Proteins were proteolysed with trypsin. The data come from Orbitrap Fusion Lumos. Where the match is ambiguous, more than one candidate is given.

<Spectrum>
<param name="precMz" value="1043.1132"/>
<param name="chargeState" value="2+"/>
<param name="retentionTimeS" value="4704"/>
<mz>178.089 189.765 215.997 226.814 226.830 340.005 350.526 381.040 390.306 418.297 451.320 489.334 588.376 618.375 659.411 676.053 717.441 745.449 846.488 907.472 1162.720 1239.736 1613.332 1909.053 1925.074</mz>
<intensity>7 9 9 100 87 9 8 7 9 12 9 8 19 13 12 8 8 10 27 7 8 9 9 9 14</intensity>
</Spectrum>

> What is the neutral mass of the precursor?
2084.212 Da, which is the difference m/z − 1.00728 multiplied by 2.

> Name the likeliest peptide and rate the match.
(tmtpro)-LAEVEPALAEVAHK(tmtpro)
Reliability: secure

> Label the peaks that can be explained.
451.32,y(1)
588.38,y(2)
659.41,y(3)
1239.74,y(9)
418.30,b(1)
489.33,b(2)
618.38,b(3)
717.44,b(4)
846.49,b(5)
390.31,a(1)

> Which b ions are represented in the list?
b1, b2, b3, b4 and b5.

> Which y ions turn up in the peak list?
y1, y2, y3 and y9.

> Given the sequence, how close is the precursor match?
We calculate m/z 1043.1136, so the error is -0.4 ppm.

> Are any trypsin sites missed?
Zero.